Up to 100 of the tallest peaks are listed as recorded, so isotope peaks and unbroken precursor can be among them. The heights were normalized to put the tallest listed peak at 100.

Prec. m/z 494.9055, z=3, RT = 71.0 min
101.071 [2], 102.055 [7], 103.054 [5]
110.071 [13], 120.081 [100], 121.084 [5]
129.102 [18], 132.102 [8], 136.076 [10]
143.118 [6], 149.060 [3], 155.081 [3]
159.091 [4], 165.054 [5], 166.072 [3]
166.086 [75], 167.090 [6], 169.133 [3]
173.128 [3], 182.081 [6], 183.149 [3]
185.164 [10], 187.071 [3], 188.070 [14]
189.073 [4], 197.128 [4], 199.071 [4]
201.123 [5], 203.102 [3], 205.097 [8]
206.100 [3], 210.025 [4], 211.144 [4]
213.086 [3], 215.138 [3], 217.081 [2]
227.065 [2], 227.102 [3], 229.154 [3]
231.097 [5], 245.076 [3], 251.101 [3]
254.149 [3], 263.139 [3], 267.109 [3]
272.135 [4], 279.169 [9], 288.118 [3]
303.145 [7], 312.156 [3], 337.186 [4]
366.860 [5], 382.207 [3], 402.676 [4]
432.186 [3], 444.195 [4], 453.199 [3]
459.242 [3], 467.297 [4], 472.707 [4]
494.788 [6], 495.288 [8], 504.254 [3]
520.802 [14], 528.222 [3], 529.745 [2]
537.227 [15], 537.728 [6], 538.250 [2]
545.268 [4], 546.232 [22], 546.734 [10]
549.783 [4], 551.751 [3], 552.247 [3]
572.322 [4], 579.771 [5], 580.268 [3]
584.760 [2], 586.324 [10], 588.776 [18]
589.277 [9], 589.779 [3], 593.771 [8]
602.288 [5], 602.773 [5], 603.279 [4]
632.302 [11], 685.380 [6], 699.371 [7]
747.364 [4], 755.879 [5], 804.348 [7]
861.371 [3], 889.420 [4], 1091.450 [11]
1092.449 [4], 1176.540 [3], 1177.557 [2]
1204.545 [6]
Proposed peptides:
- RDKSDSDTEGLLF - 99%
Modifications: none
Elemental formula: C62H99N17O25
Calculated mass: 1481.6998 Da
Cleavages seen: 7 of 12
Taxon: Homo sapiens
Observed mass: 1481.695 Da
Termini: one end was not made by the enzyme
Ion assignments:
120.081 imm. F
166.086 y1
546.232 b10^2
537.227 b10-H2O^2
1091.450 b10
546.734 b10^2 isotope
279.169 y2
593.771 b11-H2O^2
102.055 imm. E
804.348 b7
167.090 y1 isotope
1204.545 b11
537.728 b10-H2O^2 isotope
121.084 imm. F isotope
602.773 b11^2
231.097 int(TE)
602.288 b5
402.676 b7^2
444.195 b8-H2O^2
603.279 b11^2 isotope
199.071 int(DT-H2O)
272.135 b2
1092.449 b10 isotope
203.102 int(TE-CO)
453.199 b8^2
288.118 int(TEG)
187.071 int(EG)
1176.540 a11
213.086 int(TE-H2O)
217.081 int(DT)

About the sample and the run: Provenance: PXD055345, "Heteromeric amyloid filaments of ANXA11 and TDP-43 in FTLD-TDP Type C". The sample was taken from Homo sapiens. Sample details: material: prefrontal cortex, sarkosyl-insoluble filament extract; clinical group: FTLD-TDP type C; extract: sarkosyl-insoluble, chymotrypsin digest; fraction: 1. Proteins were proteolysed with chymotrypsin. Fragmentation: HCD; instrument: Q Exactive Plus.